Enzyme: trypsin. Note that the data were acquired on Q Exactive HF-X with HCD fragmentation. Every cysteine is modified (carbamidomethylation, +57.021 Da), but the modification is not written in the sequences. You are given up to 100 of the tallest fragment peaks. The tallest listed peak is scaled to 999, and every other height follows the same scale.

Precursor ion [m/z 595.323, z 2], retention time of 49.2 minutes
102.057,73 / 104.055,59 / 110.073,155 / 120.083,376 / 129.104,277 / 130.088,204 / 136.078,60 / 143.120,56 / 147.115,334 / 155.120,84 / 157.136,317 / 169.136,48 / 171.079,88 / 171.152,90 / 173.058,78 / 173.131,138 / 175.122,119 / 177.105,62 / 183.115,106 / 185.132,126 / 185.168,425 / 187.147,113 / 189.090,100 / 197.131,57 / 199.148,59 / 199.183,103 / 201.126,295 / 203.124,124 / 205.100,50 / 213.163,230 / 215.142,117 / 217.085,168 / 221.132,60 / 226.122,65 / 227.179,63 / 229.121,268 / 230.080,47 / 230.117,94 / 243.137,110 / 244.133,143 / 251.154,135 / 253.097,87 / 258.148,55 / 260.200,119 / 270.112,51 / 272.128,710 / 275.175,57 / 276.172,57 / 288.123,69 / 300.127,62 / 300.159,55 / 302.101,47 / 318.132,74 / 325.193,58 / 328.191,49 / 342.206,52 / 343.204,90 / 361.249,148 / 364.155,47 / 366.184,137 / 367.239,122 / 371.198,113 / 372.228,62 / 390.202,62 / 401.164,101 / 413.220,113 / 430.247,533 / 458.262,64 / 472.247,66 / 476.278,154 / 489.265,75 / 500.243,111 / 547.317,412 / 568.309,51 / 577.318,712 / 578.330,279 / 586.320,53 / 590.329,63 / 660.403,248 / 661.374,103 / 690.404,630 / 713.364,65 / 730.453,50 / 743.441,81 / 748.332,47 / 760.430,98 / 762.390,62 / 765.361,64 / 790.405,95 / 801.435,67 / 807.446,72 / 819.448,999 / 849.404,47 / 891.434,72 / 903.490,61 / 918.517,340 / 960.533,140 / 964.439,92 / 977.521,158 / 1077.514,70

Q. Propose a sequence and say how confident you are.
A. GDVVEIFPASR (prob. 99%)

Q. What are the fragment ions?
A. y1 175.122, y4 430.247, y5 577.318, y6 690.404, y7 819.448, y8 918.517, b2 173.058, b3 272.128, b4 371.198, b5 500.243, y4-NH3 413.220, y7-H2O 801.435, a3 244.133, a4 343.204, a5 472.247, precursor-H2O(2+) 586.320, int VVE 328.191, int VEI 342.206, imm(E) 102.057, imm(F) 120.083

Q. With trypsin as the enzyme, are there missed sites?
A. Count: 0.

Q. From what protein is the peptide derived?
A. UvrABC system protein B (uvrB, A0A1D2LJC5, Brochothrix thermosphacta), residues 198 to 208.

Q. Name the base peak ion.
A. At m/z 819.448: y7, corresponding to the last 7 residues (EIFPASR), charge 1+.